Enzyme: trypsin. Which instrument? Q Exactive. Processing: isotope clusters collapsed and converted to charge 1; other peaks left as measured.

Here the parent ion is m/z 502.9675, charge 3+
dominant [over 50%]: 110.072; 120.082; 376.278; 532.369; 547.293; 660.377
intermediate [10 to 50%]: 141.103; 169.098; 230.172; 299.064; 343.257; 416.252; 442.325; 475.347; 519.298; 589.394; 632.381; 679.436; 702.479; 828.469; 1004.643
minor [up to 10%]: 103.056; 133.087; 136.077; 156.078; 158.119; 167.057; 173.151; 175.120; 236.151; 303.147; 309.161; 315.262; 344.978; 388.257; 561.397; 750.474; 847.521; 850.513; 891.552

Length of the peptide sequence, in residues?
9 residues in total.

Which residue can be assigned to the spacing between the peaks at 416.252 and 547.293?
They sit 131.041 apart, and that matches methionine (M) (residue mass 131.040).

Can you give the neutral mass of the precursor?
Taking the proton mass 1.00728 off the m/z and then multiplying by 3 gives 1505.881 Da.

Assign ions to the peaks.
y1+ +K[+229.1629] 376.278 | y2+ +V 475.347 | y3+ +G 532.369 | y4+ +F 679.436 | y5+ +A 750.474 | y6+ +P 847.521 | b1+ +[+229.1629]-W 416.252 | b2+ +M 547.293 | b3+ +I 660.377 | b5+ +PA 828.469 | a1+ 388.257 | a2+ 519.298 | a3+ 632.381 | int. PA-CO 141.103 | int. PA 169.098 | imm. F 120.082 | intact tag 230.172

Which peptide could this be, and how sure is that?
[+229.1629]-WMIPAFGVK[+229.1629]
Confidence in the match: 99%

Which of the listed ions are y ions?
y1, y2, y3, y4, y5 and y6.